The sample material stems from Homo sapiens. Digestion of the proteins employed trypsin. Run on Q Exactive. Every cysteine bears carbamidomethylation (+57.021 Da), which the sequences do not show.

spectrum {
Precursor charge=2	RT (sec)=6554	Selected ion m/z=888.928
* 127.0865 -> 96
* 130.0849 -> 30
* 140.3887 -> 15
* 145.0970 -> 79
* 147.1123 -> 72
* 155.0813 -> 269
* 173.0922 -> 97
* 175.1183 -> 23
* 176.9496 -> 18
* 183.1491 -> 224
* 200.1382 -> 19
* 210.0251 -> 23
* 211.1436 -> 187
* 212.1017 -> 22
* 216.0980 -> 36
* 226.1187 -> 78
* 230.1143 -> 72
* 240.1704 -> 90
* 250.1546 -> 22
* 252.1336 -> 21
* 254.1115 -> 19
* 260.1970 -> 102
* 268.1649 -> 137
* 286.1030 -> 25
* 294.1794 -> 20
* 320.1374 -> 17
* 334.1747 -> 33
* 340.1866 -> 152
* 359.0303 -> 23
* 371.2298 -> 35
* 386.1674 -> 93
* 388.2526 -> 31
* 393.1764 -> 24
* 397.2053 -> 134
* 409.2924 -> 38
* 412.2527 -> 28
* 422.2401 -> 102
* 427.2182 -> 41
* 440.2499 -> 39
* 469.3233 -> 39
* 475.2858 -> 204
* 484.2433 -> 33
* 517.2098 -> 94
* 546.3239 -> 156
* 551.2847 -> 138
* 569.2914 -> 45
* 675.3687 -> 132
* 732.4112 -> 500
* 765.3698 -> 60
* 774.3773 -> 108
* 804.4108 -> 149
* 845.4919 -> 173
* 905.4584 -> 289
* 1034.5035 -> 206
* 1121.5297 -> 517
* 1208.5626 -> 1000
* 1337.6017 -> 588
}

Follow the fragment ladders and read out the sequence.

The 2+ precursor at m/z 888.928 corresponds to a neutral mass of 1775.841 Da.

Beginning at water plus a proton (19.018), read the y ions from the C-terminus:
y1 147.1123: +128.0945 = K
y2 260.1970: +113.0847 = L/I
y3 388.2526: +128.0556 = Q
y4 475.2858: +87.0332 = S
y5 546.3239: +71.0381 = A
y6 675.3687: +129.0448 = E
y7 804.4108: +129.0421 = E
y8 905.4584: +101.0476 = T
y9 1034.5035: +129.0451 = E
y10 1121.5297: +87.0262 = S
y11 1208.5626: +87.0329 = S
y12 1337.6017: +129.0391 = E
Last y -> MH+ (whole peptide): 439.25 = an unassigned stretch

Here is the b series, read from the N-terminus and starting from a proton (1.007):
b2 173.0922: +172.0849 = a gap that could be A + T
b3 230.1143: +57.0221 = G
b5 440.2499: +210.1356 = a gap that could be L/I + P
b6 569.2914: +129.0415 = E

Sequence with mass gaps: [172.0849 Da]G[210.1356 Da]ESSETEEASQLK. Each L may be isoleucine.

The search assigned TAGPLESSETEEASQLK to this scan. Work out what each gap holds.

- TA: calculated 172.085, observed 172.0849
- PL: calculated 210.137, observed 210.1356
Its calculated mass is 1775.843 Da, and the precursor gives 1775.841.

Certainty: 99%
Fragment assignments: 130.0849 is y1-NH3, 145.0970 is a2, 147.1123 is y1, 155.0813 is b2-H2O, 173.0922 is b2, 183.1491 is int PL-CO, 211.1436 is int PL, 212.1017 is b3-H2O, 216.0980 is int SQ, 226.1187 is int AGP, 230.1143 is b3, 260.1970 is y2, 268.1649 is int GPL, 340.1866 is int PLE, 371.2298 is y3-NH3, 388.2526 is y3, 397.2053 is int GPLE, 412.2527 is a5, 422.2401 is b5-H2O, 427.2182 is int PLES, 440.2499 is b5, 475.2858 is y4, 546.3239 is y5, 551.2847 is b6-H2O, 569.2914 is b6, 675.3687 is y6, 765.3698 is y14-H2O²⁺, 774.3773 is y14²⁺, 804.4108 is y7, 905.4584 is y8, 1034.5035 is y9, 1121.5297 is y10, 1208.5626 is y11, 1337.6017 is y12